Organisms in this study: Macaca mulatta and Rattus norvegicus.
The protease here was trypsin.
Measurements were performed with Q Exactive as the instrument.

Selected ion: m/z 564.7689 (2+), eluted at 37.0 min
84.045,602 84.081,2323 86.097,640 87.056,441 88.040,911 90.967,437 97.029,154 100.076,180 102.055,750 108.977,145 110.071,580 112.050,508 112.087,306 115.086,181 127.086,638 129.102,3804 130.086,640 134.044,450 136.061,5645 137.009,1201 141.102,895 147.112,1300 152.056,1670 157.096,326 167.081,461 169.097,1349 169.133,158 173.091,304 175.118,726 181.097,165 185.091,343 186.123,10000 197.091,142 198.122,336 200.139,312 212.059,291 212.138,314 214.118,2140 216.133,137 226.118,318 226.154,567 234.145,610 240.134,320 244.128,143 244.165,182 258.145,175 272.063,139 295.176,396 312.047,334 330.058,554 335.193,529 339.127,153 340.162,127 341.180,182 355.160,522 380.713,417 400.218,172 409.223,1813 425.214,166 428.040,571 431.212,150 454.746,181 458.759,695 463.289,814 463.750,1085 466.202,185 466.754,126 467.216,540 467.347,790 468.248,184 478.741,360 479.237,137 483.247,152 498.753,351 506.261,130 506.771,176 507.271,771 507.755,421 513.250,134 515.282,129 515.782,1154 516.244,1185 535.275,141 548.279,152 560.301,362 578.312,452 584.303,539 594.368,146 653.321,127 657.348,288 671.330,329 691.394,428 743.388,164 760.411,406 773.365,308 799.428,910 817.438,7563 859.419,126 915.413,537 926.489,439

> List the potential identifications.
{"NVGS[+79.9663]LDKTSK": "99%"}

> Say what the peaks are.
84.081 [Imm-K-NH3], 86.097 [Imm-L/I], 87.056 [a1+], 88.040 [Imm-D], 129.102 [y1-H2O+], 130.086 [y1-NH3+], 147.112 [y1+], 157.096 [VG internal], 186.123 [a2+], 197.091 [b2-NH3+], 214.118 [b2+], 216.133 [y2-H2O+], 234.145 [y2+], 244.128 [DK internal], 335.193 [y3+], 340.162 [b4-H3PO4+], 380.713 [y7-H3PO4++], 409.223 [y8-H3PO4++], 458.759 [y9-H3PO4++], 463.289 [y4+], 507.755 [y9++], 515.782 [prec-H3PO4++], 560.301 [y5-H2O+], 578.312 [y5+], 691.394 [y6+], 760.411 [y7-H3PO4+], 817.438 [y8-H3PO4+], 915.413 [y8+]